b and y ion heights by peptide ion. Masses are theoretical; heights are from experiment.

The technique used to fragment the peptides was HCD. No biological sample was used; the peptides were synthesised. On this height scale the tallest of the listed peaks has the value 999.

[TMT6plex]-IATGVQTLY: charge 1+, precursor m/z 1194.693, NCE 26
343.254 240 b1
414.291 260 b2
515.339 270 b3
524.271 20 y4
572.361 260 b4
671.429 729 b5
781.409 20 y7
799.488 729 b6
852.446 70 y8
900.535 779 b7
1013.619 999 b8

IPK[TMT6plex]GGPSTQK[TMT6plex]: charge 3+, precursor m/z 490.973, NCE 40
211.144 40 b2
252.671 20 y2(2+)
341.726 20 b5(2+)
376.276 999 y1
395.237 80 y5(2+)
504.334 539 y2
568.402 50 b3
605.382 490 y3
625.423 40 b4
630.887 240 y8(2+)
679.414 260 y9(2+)
682.445 120 b5
692.414 500 y4
789.467 180 y5
846.488 40 y6
903.510 100 y7

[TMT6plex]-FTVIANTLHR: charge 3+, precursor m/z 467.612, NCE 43
156.593 20 y2(2+)
175.119 360 y1
213.135 20 y3(2+)
312.178 180 y2
377.239 340 b1
425.262 130 y3
478.286 999 b2
526.310 120 y4
577.355 699 b3
640.353 170 y5
690.439 190 b4
711.390 200 y6
761.476 60 b5
824.474 30 y7
875.519 20 b6